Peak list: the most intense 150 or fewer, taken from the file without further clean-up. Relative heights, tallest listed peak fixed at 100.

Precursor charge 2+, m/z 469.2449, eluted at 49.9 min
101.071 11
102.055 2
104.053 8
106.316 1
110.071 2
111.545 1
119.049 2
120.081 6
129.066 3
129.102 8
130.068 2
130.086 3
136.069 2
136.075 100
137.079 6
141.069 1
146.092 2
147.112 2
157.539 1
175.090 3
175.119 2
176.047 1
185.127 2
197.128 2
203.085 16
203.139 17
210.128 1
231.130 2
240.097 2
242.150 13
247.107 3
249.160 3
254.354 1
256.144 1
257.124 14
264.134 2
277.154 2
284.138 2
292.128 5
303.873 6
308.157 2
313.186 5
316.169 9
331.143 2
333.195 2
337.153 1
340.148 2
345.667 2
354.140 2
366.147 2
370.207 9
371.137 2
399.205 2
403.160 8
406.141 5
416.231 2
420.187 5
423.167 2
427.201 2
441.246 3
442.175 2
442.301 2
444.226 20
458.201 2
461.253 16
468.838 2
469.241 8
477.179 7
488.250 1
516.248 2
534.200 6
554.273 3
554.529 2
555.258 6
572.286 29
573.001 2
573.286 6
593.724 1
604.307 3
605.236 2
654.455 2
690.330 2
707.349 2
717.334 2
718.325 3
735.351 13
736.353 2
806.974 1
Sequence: MALQQYLA
Match confidence: 95%
Alternatives: n/a
Molecular formula: C42H68N10O12S; Precursor mass error: +1.4 ppm; Bonds covered: 5 of 7; Protein: Armadillo repeat-containing protein 8 (ARMC8, Q8IUR7); Protein positions: 666-673; Taxon: Homo sapiens; Residues the ladder does not order: M1-A2, L7-A8
Matched peaks:
  101.07 Q immonium
  104.05 M immonium
  136.08 Y immonium
  137.08 Y immonium isotope
  175.09 a2
  185.13 y2-H2O
  203.09 b2
  203.14 y2
  242.15 internal LQ
  249.16 internal YL-CO
  257.12 internal QQ
  264.13 internal QY-CO
  277.15 internal YL
  292.13 internal QY
  313.19 internal ALQ
  316.17 b3
  370.21 internal LQQ
  416.23 a4
  420.19 internal QQY
  427.20 b4-NH3
  441.25 internal ALQQ
  444.23 b4
  469.24 p++
  554.27 b5-H2O
  555.26 b5-NH3
  572.29 b5
  573.29 b5 isotope
  707.35 a6
  717.33 b6-H2O
  718.33 b6-NH3
  735.35 b6
  736.35 b6 isotope

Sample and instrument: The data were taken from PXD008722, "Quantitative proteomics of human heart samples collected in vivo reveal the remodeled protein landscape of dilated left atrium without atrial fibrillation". The sample was prepared from Homo sapiens. Sample conditions: material: right atrium biopsy; clinical group: mitral valve regurgitation; fraction: 9. Digestion: trypsin. Acquisition details: instrument Q Exactive, fragmentation HCD.